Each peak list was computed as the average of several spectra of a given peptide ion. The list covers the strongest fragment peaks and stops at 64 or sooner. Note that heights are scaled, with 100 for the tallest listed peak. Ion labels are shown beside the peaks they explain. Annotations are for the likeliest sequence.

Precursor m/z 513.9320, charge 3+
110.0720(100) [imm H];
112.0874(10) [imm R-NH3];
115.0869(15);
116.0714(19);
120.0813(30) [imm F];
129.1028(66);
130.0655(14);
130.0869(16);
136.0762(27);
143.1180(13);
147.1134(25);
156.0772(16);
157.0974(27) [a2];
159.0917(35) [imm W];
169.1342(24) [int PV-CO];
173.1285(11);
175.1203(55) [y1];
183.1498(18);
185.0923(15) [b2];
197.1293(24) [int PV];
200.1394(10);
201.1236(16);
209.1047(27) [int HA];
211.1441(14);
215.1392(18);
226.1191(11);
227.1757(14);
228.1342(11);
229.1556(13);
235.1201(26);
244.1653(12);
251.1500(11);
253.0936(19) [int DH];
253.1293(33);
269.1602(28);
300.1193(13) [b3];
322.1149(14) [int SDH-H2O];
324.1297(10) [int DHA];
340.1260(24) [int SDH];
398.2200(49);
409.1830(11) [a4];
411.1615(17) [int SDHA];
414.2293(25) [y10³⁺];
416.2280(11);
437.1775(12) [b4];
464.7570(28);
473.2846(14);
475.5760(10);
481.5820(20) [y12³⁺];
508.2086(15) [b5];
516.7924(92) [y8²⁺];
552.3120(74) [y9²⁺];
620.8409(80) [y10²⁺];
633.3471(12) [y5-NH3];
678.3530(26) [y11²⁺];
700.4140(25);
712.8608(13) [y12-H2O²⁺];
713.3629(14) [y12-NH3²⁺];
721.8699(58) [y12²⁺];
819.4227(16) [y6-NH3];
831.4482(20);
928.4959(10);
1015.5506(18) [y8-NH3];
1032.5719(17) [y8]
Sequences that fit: {"PSDHAPVWATFRR": "high"}
Share of listed intensity explained: 60%
Protein match: Exodeoxyribonuclease III (xthA, P09030)
Position in protein: 256-268
Species: Escherichia coli
Stretches of unproven order: P6-R12

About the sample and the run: The sample originates from Escherichia coli. The fragmentation method was HCD.